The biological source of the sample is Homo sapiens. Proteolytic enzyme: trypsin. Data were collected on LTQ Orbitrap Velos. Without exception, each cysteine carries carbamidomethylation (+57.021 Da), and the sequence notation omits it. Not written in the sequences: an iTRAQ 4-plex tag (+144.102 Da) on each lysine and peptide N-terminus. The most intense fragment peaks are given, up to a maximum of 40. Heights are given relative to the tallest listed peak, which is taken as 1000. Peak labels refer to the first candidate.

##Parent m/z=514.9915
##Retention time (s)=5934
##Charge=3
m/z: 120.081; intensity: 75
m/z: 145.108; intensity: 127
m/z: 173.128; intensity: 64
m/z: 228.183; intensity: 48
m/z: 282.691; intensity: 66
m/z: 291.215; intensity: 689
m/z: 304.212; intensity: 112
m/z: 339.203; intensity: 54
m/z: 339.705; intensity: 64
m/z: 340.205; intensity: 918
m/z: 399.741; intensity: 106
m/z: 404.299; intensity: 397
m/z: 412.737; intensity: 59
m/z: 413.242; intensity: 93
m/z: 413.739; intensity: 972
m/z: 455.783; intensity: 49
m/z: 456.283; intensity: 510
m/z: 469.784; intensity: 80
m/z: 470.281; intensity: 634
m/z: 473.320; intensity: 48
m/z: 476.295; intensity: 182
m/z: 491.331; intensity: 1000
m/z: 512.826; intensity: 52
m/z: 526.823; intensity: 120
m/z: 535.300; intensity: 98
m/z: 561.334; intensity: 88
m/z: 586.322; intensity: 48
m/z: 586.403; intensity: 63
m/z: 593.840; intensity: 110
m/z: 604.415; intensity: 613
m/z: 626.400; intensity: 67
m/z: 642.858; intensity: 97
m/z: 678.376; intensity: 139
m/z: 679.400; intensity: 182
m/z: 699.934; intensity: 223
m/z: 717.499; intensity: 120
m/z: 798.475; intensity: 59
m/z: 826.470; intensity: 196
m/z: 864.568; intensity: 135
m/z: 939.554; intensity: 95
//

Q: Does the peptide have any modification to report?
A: No, none.

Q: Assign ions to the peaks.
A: 291.22 -> y1; 404.30 -> y2; 491.33 -> y3; 604.42 -> y4; 717.50 -> y5; 864.57 -> y6; 626.40 -> y8²⁺; 282.69 -> b2²⁺; 679.40 -> b3; 340.21 -> b3²⁺; 826.47 -> b4; 413.74 -> b4²⁺; 939.55 -> b5; 470.28 -> b5²⁺; 526.82 -> b6²⁺; 473.32 -> y3-H2O; 586.40 -> y4-H2O; 561.33 -> b7-H2O²⁺; 798.48 -> a4; 535.30 -> internal-KDF; 120.08 -> F immonium; 145.11 -> cleaved tag

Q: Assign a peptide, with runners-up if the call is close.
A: FKDFLLSLK
Certainty: 0.99
Other contenders: none

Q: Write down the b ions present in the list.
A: b2, b3, b4, b5 and b6.

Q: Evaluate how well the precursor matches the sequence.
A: The calculated m/z equals 514.9922; accordingly, the error equals -1.3 ppm.

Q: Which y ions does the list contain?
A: y1, y2, y3, y4, y5, y6 and y8.